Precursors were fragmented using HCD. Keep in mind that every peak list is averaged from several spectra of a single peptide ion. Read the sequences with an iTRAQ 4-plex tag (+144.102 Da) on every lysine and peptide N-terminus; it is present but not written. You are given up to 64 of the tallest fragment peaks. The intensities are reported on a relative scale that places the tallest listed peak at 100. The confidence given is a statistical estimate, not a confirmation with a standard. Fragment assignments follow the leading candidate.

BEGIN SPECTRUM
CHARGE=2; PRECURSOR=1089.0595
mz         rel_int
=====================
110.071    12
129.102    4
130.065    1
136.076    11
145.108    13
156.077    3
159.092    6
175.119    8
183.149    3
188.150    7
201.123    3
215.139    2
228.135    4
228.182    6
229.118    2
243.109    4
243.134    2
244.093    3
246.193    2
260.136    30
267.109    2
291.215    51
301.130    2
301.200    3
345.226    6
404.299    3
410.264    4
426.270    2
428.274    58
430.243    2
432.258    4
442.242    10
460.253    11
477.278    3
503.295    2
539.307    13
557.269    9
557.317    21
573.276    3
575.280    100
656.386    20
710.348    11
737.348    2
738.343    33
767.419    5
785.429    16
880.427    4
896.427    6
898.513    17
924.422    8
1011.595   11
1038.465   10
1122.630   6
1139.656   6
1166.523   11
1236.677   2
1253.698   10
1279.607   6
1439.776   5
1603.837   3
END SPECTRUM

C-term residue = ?
K = lysine.

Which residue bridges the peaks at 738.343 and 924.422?
The match is tryptophan (W): gap 186.079, residue mass 186.079.

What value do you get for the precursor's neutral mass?
(m/z − 1.00728) × 2 = 2176.104 Da.

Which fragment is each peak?
  291.215 y1+ +K
  428.274 y2+ +H
  557.317 y3+ +E
  656.386 y4+ +V
  785.429 y5+ +E
  898.513 y6+ +L
  1011.595 y7+ +L
  1139.656 y8+ +Q
  1253.698 y9+ +N
  1439.776 y10+ +W
  260.136 b1+ +D
  460.253 b3+ +LS
  575.280 b4+ +D
  738.343 b5+ +Y
  924.422 b6+ +W
  1038.465 b7+ +N
  1166.523 b8+ +Q
  1279.607 b9+ +L
  410.264 y2-H2O+
  539.307 y3-H2O+
  767.419 y5-H2O+
  1122.630 y8-NH3+
  1236.677 y9-NH3+
  442.242 b3-H2O+
  557.269 b4-H2O+
  345.226 a2+
  432.258 a3+
  710.348 a5+
  896.427 a6+
  201.123 internal LS
  215.139 internal LE-CO
  229.118 internal EV
  243.109 internal NQ
  243.134 internal LE
  267.109 internal EH
  301.130 internal WN
  110.071 immonium H
  136.076 immonium Y
  159.092 immonium W
  145.108 cleaved tag

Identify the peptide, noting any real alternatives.
DLSDYWNQLLEVEHK
Estimated probability: 0.99

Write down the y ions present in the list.
y1, y2, y3, y4, y5, y6, y7, y8, y9 and y10.